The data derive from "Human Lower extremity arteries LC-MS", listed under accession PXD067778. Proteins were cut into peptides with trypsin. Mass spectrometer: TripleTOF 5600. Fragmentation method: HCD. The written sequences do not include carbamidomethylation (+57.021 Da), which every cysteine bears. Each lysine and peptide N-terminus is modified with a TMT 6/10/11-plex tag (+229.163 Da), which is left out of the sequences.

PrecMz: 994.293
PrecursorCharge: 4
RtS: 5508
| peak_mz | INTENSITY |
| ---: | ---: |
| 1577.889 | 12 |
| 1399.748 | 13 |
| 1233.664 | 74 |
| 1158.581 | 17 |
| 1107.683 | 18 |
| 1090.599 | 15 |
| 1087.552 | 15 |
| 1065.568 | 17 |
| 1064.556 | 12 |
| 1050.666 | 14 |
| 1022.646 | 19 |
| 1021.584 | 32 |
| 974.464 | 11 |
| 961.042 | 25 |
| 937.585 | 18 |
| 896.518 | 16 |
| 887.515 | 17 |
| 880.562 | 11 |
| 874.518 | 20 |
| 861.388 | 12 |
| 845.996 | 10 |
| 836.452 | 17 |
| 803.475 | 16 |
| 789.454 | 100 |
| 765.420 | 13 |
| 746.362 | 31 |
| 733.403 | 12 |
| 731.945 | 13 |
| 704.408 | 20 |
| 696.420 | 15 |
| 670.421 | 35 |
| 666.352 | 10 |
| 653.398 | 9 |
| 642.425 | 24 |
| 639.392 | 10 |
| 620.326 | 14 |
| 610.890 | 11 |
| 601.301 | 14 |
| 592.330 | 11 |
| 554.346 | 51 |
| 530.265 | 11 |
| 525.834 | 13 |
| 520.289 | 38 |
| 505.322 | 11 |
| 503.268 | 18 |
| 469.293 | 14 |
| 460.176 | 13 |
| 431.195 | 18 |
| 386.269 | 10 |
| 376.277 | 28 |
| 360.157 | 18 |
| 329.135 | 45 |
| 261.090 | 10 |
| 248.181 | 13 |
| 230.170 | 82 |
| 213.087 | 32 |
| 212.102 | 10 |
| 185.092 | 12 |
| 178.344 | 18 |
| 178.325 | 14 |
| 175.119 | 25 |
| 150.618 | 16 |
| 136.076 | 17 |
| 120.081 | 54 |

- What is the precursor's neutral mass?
  3973.143 Da, the result of (m/z minus 1.00728) times 4.

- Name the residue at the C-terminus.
  Arginine, R.

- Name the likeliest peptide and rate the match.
  RGGAVPIGIGIGNADITEMQTISFIPDFAVAIPTFR, 99%

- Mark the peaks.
  120.081: Imm-F
175.119: y1
185.092: internal PD-CO
213.087: internal PD
230.170: intact tag
261.090: internal EM
360.157: internal PDF
386.269: b1
431.195: internal PDFA
469.293: b8++
503.268: y4-NH3
520.289: y4
525.834: b9++
530.265: internal PDFAV
554.346: b10++
601.301: internal PDFAVA
610.890: b11++
639.392: b12++
642.425: a5
653.398: b5-NH3
670.421: b5
696.420: b13++
704.408: y6
731.945: b14++
789.454: b15++
803.475: y7
845.996: b16++
874.518: y8
880.562: b7
887.515: b17-H2O++
896.518: b17++
937.585: b8
961.042: b18++
1021.584: y9
1050.666: b9
1090.599: b20++
1107.683: b10
1233.664: y11
1577.889: b15

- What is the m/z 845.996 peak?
  For m/z 845.996, the assignment is b16++: the first 16 residues (RGGAVPIGIGIGNADI), charge 2+.

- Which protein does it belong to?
  Collagen alpha-3(VI) chain (COL6A3, P12111), residues 1157 to 1192.

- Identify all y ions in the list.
  y1, y4, y6, y7, y8, y9 and y11.

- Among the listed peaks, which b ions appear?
  b1, b5, b7, b8, b9, b10, b11, b12, b13, b14, b15, b16, b17, b18 and b20.